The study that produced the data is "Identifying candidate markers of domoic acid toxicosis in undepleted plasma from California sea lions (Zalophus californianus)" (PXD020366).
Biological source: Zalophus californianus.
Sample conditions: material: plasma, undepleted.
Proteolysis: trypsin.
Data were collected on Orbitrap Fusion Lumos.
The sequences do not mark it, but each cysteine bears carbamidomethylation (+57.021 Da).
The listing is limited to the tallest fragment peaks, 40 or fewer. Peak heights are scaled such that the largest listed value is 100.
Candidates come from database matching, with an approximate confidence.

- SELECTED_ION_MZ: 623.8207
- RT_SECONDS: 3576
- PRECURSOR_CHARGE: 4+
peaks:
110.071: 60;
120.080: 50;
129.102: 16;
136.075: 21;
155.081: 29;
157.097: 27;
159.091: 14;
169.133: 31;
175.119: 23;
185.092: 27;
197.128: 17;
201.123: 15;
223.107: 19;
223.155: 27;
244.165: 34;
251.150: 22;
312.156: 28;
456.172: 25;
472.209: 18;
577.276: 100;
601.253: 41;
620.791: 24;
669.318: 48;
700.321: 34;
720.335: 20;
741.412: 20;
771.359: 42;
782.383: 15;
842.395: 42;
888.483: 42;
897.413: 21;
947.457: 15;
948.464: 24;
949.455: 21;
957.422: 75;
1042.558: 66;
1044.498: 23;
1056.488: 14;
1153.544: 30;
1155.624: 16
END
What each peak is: 175.119: y1 +R | 472.209: y3 +CH | 601.253: y4 +E | 700.321: y5 +V | 771.359: y6 +A | 842.395: y7 +A | 957.422: y8 +D | 1056.488: y9 +V | 1153.544: y10 +P | 577.276: y10++ | 620.791: y11++ +S | 669.318: y12++ +P | 741.412: b6 | 888.483: b7 +F | 1042.558: b9 +PG | 169.133: b3-H2O++ | 155.081: int. PG | 157.097: int. PS-CO | 185.092: int. PS | 197.128: int. PV | 312.156: int. PVD | 110.071: imm. H | 120.080: imm. F
Rank 1: KLLQEEFPGIPSPVDAAVECHR, near certain, 99%
Elemental formula: C110H174N30O34S | Error: +0.3 ppm | Intensity explained: 72% | Cleavages seen: 14 of 21 | From protein: Hemopexin (HPX, A0A6J2C3G1) | Organism: Zalophus californianus | Precursor neutral mass: 2491.254 Da | Peptide ends: one end was not made by the enzyme